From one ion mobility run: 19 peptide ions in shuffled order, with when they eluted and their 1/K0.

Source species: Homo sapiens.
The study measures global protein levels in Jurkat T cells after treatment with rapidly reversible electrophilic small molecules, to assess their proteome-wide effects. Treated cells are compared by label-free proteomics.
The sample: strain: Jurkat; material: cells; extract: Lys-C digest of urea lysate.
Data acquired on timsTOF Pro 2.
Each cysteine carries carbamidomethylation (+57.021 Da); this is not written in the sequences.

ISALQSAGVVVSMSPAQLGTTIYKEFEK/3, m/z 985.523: 49.4 min, 1/K0 1.126
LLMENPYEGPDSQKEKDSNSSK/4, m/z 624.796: 24.6 min, 1/K0 0.876
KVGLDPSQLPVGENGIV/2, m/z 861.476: 38.4 min, 1/K0 1.069
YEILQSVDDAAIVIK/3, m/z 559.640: 41.8 min, 1/K0 0.824
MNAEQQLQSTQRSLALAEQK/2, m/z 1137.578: 31.5 min, 1/K0 1.256
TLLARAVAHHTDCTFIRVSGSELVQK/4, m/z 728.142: 29.8 min, 1/K0 0.972
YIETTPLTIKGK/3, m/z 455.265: 26.6 min, 1/K0 0.771
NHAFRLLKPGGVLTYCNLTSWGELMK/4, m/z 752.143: 40.8 min, 1/K0 0.928
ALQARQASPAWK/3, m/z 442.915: 20.9 min, 1/K0 0.754
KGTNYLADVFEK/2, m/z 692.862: 33.3 min, 1/K0 0.973
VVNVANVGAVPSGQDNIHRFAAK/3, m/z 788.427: 28.4 min, 1/K0 0.939
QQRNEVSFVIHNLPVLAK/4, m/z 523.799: 37.6 min, 1/K0 0.849
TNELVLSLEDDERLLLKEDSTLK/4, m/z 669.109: 45.6 min, 1/K0 0.901
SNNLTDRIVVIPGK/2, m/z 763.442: 30.8 min, 1/K0 1.018
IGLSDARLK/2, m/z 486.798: 24.7 min, 1/K0 0.846
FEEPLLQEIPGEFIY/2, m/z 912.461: 54.0 min, 1/K0 1.087
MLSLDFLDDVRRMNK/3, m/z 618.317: 41.4 min, 1/K0 0.835
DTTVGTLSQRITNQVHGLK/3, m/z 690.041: 33.2 min, 1/K0 0.925
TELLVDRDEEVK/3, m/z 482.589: 24.8 min, 1/K0 0.792